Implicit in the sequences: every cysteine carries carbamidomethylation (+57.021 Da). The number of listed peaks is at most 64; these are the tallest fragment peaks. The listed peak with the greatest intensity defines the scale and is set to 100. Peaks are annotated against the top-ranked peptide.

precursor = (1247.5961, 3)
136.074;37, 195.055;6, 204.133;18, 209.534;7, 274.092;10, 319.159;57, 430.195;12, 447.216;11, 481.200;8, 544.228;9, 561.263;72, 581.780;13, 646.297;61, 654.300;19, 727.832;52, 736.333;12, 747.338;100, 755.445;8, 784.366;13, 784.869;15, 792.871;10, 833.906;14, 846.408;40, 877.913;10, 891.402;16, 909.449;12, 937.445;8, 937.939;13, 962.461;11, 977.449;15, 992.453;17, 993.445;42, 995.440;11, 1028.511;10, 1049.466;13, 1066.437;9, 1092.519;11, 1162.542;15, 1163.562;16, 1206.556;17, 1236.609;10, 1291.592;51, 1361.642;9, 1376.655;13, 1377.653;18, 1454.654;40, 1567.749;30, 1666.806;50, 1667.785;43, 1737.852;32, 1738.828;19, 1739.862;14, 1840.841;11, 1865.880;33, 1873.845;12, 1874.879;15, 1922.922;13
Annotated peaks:
204.133  y2 +GK
319.159  y3 +N(+0.98)
447.216  y4 +Q
561.263  y5 +N
747.338  y6 +W
846.408  y7 +V
993.445  y8 +M(+15.99)
1092.519  y9 +V
1206.556  y10 +N
1376.655  y12 +GL
1873.845  y17
937.445  y17^2
891.402  b7
992.453  b8 +T
1049.466  b9 +G
1162.542  b10 +I
581.780  b10^2
1291.592  b11 +E
646.297  b11^2
1454.654  b12 +Y
727.832  b12^2
1567.749  b13 +I
784.366  b13^2
1666.806  b14 +V
833.906  b14^2
1737.852  b15 +A
1865.880  b16 +Q
1922.922  b17 +G
430.195  y4-NH3
544.228  y5-NH3
1028.511  y9-CH4SO
136.074  Imm-Y
784.869  b13^2 M+1
937.939  y17^2 M+1
1377.653  y12 M+1
Likeliest peptide: RPMDVYETGIEYIVAQGPTNQGLNVM(+15.99)VWNQN(+0.98)GK at M+2, probability 90%
Monoisotopic mass: 3737.7818 Da; Taxon: Mus musculus

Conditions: Biological source: Mus musculus. The protein sample was treated with trypsin for digestion. Instrument: Q Exactive (fragmentation by HCD).